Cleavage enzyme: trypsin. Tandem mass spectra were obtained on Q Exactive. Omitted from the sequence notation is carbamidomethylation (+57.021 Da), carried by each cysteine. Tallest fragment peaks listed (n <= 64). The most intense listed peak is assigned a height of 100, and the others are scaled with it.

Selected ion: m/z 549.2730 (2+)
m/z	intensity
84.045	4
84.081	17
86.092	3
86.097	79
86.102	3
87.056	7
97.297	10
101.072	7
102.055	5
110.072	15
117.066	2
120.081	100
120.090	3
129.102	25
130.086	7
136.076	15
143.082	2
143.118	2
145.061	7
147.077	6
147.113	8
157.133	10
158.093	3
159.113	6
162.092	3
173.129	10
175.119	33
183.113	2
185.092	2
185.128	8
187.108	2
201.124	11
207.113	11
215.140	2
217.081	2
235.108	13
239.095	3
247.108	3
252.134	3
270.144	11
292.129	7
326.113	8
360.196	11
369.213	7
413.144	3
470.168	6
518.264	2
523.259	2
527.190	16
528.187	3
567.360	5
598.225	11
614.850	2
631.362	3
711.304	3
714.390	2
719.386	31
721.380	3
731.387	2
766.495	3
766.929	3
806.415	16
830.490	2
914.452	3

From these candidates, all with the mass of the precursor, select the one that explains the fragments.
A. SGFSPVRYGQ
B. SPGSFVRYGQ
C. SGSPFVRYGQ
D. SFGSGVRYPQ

A fits best.

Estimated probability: 99%
Peak assignments: 84.045 imm Q-NH3 | 101.072 imm Q | 117.066 a2 | 120.081 imm F | 136.076 imm Y | 145.061 b2 | 147.077 y1 | 292.129 b3 | 360.196 y6++ | 523.259 y4 | 719.386 y6 | 731.387 b7 | 806.415 y7